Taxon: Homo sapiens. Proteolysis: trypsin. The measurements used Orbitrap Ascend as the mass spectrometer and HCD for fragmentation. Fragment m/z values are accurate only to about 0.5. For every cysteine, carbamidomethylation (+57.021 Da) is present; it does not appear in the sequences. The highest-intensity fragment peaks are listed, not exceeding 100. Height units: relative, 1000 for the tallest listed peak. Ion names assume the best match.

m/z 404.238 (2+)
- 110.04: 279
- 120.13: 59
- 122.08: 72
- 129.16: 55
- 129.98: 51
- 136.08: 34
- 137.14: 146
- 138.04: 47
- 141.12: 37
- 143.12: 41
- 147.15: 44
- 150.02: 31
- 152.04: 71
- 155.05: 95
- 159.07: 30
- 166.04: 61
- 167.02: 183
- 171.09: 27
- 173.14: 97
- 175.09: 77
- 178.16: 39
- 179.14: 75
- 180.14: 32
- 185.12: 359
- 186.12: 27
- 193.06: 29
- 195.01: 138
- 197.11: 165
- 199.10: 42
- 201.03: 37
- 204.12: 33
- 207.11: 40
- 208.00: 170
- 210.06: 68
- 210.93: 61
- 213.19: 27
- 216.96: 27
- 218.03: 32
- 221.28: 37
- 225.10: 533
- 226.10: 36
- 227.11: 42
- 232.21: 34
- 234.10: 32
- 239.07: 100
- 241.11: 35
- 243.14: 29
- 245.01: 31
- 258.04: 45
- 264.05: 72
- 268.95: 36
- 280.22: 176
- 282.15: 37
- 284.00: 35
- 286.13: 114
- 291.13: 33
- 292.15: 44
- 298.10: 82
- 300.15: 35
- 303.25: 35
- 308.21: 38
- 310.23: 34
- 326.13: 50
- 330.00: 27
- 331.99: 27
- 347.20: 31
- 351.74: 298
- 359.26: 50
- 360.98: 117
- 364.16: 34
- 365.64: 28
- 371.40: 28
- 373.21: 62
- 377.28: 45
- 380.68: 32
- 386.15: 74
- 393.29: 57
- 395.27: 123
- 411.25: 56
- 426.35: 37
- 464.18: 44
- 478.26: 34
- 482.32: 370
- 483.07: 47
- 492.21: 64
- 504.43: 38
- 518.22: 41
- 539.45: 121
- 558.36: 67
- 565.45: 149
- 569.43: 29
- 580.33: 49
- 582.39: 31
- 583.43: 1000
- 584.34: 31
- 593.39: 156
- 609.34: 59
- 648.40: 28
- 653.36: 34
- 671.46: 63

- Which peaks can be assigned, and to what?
  y5 583.43
b2 225.10
y4 482.32
y1 185.12
y6-18^2 351.74
imm H 110.04
y1-18 167.02
y2-18 280.22
a2 197.11
y5-18 565.45
p-18^2 395.27
y6^2 360.98
a3 or y2 298.10
b5-18 492.21
y3 411.25
b3 326.13
b2-18 207.11
y5+i 584.34

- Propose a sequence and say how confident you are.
  * SHTALLR(+10), 0.99

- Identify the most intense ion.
  Peak m/z 583.43 -> y5: the last 5 residues (TALLR), charge 1+.

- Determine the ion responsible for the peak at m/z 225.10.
  The m/z 225.10 peak is b2, meaning the first 2 residues (SH), charge 1+.

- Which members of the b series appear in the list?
  b2 and b3.

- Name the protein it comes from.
  Lysosome-associated membrane glycoprotein 2 (LAMP2, P13473), residues 267 to 273.